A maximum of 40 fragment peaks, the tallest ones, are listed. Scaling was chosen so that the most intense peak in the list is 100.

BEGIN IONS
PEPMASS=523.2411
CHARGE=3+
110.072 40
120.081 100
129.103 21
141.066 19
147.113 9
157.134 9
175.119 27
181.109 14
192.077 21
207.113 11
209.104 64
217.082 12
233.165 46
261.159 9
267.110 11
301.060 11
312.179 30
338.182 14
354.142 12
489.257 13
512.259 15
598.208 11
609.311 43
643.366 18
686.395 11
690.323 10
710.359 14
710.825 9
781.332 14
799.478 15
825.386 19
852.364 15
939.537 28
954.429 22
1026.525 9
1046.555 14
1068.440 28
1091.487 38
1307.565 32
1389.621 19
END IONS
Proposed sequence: FLSEHEDTPAEHR, 99%
PTMs: none
Formula: C67H98N20O24
Theoretical neutral mass: 1566.7063 Da
Mass error: -3.1 ppm
Share of listed intensity explained: 55%
Protein: Thioredoxin reductase (SMACR_01623, A0A8S9A557)
Taxon: Sordaria macrospora
Precursor neutral mass: 1566.701 Da
Fragment annotation: y1 175.119, y2 312.179, y4 512.259, y5 609.311, y6 710.359, y7 825.386, y8 954.429, y9 1091.487, y11 1307.565, y12^2+ 710.825, b2 261.159, a2 233.165, int. SE 217.082, int. EH 267.110, int. SEH 354.142, immonium H 110.072, immonium F 120.081

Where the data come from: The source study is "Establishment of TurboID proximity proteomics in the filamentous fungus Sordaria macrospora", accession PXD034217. organism=Sordaria macrospora. Digestion: trypsin. Instrument used: Q Exactive HF. The software merged each recognised isotope cluster into one peak at charge 1.